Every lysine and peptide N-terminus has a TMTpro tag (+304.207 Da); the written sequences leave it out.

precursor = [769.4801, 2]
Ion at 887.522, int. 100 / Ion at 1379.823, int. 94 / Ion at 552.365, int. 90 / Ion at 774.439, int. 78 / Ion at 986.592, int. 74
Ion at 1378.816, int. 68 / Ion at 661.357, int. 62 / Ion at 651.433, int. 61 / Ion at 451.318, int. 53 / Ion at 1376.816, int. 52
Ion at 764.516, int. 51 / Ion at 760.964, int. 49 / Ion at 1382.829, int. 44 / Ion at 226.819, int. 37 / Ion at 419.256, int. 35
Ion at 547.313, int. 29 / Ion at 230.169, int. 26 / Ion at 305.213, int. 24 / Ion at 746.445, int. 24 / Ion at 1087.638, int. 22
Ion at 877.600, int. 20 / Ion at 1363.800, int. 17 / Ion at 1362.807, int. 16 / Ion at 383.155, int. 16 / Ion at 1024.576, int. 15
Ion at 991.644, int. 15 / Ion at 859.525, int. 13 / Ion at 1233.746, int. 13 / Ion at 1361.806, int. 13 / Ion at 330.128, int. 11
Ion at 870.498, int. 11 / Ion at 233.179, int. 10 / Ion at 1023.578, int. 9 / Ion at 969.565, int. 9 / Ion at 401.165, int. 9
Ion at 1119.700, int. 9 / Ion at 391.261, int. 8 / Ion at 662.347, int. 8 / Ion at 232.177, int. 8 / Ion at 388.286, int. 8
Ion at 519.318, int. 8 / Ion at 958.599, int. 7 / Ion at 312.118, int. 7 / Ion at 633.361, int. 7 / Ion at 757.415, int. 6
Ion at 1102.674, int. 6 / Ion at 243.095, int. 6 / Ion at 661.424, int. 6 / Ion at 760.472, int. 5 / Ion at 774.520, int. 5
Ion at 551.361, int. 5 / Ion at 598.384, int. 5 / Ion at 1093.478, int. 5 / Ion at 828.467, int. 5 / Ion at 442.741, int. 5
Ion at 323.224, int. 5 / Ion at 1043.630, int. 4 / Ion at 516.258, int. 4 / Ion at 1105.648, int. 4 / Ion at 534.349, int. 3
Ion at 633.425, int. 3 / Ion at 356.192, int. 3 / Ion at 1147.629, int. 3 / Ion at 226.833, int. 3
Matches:
1) NQNLLVTK	0.99
Calculated mass: 1536.9485 Da | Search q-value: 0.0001 | Observed mass: 1536.946 Da | Order not shown by the fragments: none
Fragment ions:
- y1, 451.318
- y2, 552.365
- y3, 651.433
- y4, 764.516
- y5, 877.600
- y6, 991.644
- y7, 1119.700
- b1, 419.256
- b2, 547.313
- b3, 661.357
- b4, 774.439
- b5, 887.522
- b6, 986.592
- b7, 1087.638
- y2-H2O, 534.349
- y3-H2O, 633.425
- y7-NH3, 1102.674
- b4-NH3, 757.415
- b5-NH3, 870.498
- b6-NH3, 969.565
- a1, 391.261
- a2, 519.318
- a3, 633.361
- a4, 746.445
- a5, 859.525
- a6, 958.599
- precursor-H2O^2, 760.472
- precursor-NH3^2, 760.964
- int(QNL), 356.192
- cleaved tag, 305.213

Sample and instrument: Enzyme: trypsin. What were the spectra measured on? Orbitrap Fusion Lumos.